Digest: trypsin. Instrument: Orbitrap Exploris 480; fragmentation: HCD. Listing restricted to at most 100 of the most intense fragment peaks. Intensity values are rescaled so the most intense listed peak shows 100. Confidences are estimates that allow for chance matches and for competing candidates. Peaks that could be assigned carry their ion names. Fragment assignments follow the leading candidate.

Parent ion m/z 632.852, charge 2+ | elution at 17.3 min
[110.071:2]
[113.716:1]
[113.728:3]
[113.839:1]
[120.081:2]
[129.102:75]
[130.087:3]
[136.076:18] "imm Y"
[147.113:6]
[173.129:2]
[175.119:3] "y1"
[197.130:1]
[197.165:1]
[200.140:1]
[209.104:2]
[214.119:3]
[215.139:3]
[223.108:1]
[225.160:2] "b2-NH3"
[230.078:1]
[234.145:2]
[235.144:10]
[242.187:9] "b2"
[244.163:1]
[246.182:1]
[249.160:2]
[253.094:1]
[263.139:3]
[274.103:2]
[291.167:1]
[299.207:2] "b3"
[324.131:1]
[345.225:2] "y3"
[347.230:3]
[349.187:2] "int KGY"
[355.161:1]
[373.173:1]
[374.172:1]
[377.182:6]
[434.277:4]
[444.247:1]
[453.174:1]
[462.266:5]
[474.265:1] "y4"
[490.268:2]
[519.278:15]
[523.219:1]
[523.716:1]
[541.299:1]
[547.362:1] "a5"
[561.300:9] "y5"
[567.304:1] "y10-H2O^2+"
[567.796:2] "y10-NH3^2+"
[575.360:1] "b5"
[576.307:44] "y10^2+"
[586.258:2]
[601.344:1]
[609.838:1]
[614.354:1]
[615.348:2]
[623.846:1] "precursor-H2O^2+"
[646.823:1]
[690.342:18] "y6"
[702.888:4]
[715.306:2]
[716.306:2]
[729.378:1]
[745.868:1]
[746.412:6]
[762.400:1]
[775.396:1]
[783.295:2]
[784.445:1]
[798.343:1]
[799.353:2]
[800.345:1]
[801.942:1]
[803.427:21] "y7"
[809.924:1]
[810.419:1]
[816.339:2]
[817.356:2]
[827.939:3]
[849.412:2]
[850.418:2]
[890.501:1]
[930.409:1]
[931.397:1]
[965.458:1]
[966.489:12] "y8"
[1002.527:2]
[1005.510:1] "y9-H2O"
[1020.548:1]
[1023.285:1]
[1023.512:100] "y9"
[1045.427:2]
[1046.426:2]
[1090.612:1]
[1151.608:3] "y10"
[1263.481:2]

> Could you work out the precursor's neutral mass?
Result 1263.689 Da; calc: (m/z − 1.00728) × 2.

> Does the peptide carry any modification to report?
No, none.

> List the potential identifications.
{"IKGYIESEVAR": 0.99}

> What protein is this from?
Transcription termination/antitermination protein NusG (nusG, F0RA35, Cellulophaga lytica), residues 22 to 32.

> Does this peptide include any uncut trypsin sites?
n = 1; after K2.

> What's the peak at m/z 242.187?
m/z 242.187 is due to b2, that is, the first 2 residues (IK), charge 1+.

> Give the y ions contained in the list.
y1, y3, y4, y5, y6, y7, y8, y9 and y10.